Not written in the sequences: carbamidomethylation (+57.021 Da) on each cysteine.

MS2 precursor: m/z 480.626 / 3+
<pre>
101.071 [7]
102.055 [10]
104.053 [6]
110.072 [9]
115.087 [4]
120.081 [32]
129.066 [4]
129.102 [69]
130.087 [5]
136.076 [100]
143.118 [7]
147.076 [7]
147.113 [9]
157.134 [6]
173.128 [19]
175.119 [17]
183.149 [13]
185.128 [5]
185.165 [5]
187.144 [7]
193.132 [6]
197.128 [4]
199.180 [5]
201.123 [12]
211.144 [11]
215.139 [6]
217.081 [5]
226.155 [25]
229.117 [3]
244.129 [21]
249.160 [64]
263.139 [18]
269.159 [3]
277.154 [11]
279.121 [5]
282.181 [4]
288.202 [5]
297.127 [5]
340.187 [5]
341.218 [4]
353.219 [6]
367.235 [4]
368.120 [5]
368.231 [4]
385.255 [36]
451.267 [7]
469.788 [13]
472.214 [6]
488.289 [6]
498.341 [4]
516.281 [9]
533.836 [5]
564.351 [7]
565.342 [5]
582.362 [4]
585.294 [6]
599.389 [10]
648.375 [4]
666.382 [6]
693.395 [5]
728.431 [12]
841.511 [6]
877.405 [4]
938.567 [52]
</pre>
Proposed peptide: YLPKPLETIPIR (prob. 99%)
Mods: none; Protein's organism: Giardia intestinalis; Measured neutral mass: 1438.856 Da; Order not fixed by the main ion series: Y1-L2
Assigned peaks: 175.119 -> y1; 288.202 -> y2; 385.255 -> y3; 193.132 -> y3 2+; 498.341 -> y4; 599.389 -> y5; 728.431 -> y6; 841.511 -> y7; 938.567 -> y8; 469.788 -> y8 2+; 533.836 -> y9 2+; 582.362 -> y10 2+; 277.154 -> b2; 368.231 -> y3-NH3; 249.160 -> a2; 183.149 -> int(LP-CO); 187.144 -> int(TI-CO); 197.128 -> int(TI-H2O); 211.144 -> int(LP); 215.139 -> int(TI); 226.155 -> int(PK); 340.187 -> int(PLE); 666.382 -> int(PKPLET); 102.055 -> imm. E; 136.076 -> imm. Y

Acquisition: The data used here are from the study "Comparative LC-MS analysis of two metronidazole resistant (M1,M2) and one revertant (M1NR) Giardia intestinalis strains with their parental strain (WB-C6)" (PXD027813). Sample from Giardia lamblia ATCC 50803. The sample: material: trophozoite cells; medium: TYI-S-33; strain: WB-C6; genotype: parental, metronidazole sensitive. Proteins were proteolysed with trypsin. Acquired on Q Exactive Plus with HCD.